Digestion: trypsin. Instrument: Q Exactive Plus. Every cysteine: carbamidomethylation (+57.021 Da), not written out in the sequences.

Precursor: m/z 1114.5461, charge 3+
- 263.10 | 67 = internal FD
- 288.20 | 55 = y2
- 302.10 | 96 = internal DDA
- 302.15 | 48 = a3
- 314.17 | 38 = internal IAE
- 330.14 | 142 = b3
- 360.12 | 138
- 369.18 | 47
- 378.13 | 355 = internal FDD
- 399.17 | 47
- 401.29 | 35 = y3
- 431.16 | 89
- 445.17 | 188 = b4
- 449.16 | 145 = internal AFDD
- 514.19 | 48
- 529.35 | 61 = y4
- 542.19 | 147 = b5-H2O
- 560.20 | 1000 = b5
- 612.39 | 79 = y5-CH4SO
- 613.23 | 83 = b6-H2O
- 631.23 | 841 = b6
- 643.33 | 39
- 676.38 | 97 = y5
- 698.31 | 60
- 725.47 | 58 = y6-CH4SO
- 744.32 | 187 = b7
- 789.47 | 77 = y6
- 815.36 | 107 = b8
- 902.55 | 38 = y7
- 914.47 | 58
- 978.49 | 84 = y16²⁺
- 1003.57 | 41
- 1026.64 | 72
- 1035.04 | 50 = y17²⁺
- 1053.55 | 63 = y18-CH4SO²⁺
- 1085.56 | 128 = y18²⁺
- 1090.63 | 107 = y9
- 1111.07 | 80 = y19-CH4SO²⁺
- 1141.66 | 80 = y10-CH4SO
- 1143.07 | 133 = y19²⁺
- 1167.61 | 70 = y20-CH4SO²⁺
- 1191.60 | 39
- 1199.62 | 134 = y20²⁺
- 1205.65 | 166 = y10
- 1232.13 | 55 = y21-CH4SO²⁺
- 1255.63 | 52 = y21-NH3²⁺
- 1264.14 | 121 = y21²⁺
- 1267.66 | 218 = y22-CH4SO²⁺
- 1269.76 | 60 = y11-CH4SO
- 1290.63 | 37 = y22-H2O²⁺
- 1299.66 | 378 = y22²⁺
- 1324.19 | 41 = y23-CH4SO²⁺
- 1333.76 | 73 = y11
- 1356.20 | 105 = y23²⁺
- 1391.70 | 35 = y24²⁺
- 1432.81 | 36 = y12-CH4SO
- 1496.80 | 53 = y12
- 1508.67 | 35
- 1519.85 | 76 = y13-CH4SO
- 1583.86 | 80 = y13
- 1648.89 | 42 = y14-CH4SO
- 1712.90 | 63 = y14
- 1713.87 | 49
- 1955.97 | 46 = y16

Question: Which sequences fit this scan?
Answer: (-17.03)-QAFDDAIAELDTLNEESYKDSTLIM(+15.99)QLLR (confidence 0.99)